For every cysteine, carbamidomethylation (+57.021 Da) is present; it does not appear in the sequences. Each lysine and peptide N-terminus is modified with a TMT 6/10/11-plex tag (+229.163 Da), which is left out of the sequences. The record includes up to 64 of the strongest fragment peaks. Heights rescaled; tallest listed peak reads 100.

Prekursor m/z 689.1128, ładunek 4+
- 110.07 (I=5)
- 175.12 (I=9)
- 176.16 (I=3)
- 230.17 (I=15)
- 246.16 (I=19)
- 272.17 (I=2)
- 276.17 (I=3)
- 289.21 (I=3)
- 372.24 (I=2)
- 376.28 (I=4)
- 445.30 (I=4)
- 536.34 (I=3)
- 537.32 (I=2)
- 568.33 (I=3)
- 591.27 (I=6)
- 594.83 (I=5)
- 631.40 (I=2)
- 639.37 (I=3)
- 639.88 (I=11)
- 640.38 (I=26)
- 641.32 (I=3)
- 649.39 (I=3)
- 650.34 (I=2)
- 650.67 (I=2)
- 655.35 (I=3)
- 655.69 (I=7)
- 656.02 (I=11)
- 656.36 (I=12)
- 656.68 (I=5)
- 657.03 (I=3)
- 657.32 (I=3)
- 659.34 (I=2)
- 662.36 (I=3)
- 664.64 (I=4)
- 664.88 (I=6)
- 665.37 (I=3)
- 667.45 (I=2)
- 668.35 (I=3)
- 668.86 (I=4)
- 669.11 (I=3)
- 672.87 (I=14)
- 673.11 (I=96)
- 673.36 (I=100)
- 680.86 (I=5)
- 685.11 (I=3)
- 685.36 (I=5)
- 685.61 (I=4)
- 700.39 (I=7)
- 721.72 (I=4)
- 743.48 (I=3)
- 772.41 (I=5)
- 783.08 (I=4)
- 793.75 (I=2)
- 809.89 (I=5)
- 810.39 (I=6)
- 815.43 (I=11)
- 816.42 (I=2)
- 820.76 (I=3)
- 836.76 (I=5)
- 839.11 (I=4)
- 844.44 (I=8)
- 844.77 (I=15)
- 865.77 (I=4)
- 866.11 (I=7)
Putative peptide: SM[Oxidation]VNTKPEKAEEDSEEAR [highly likely, 90%]
Modified residues: oxidation on M2
Monoisotopic mass: 2752.4158 Da
Error: +2.3 ppm
Matched intensity: 53%
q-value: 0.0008
From protein: Hsp90 co-chaperone Cdc37 (Cdc37, Q61081)
Residues: 128-145
Protein's organism: Mus musculus
Measured neutral mass: 2752.422 Da
Residues whose order the peaks leave open: S1-K6, P7-D13, S14-E15
Explained peaks:
175.12 → y1+
230.17 → cleaved tag
246.16 → y2+
289.21 → a1+
568.33 → b6++
591.27 → y5+
672.87 → b8-NH3++
673.11 → p-CH4SO++++
673.36 → p-CH4SO++++ 13C
721.72 → b13+++
793.75 → b15+++
809.89 → y12++
810.39 → y12++ 13C
836.76 → b16+++

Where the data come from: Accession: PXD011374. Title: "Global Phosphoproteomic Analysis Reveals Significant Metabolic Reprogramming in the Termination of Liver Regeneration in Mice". The biological material was derived from Mus musculus. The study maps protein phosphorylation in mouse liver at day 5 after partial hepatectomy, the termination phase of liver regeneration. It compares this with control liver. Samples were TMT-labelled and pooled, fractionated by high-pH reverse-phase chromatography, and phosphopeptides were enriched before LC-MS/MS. Recorded for this sample: material: liver; extract: phosphopeptides (IMAC enrichment). Enzyme used for proteolysis: trypsin. For these measurements the instrument was Q Exactive Plus and fragmentation was done by HCD.